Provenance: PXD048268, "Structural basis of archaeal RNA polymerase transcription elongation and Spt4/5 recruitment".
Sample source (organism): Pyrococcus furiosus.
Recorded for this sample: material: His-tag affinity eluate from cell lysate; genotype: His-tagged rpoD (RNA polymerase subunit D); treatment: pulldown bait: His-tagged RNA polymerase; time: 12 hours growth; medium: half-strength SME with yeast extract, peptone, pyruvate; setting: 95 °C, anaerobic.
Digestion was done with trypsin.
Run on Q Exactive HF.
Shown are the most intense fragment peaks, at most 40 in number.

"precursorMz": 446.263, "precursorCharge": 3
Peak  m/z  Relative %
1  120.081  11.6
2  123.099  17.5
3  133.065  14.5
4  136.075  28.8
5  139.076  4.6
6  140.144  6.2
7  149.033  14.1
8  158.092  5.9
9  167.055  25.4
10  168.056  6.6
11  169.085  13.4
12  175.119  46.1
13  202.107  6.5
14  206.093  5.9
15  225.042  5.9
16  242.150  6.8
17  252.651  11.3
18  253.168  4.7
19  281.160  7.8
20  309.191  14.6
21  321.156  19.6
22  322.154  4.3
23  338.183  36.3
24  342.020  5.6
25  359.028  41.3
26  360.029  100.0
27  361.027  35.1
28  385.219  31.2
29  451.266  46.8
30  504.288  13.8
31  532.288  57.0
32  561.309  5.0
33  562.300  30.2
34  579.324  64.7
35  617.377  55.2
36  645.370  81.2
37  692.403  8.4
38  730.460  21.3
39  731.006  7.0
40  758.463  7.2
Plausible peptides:
1. IRDFLLQLYR [99%]
Modified residues: none | Formula: C63H101N17O15 | Calculated monoisotopic mass: 1335.7663 Da | Bond coverage: 7 of 9 | Source protein: CRISPR system Cmr subunit Cmr2 (cmr2, Q8U1S6) | Organism: Pyrococcus furiosus | Order not shown by the fragments: I1-D3
Fragment matches:
645.370	b5
579.324	y4
532.288	b4
617.377	a5
451.266	y3
175.119	y1
338.183	y2
385.219	b3
562.300	y4-NH3
136.075	Imm-Y
730.460	a6
321.156	y2-NH3
120.081	Imm-F
692.403	y5
758.463	b6
242.150	int(LQ)
158.092	y1-NH3
253.168	b2-NH3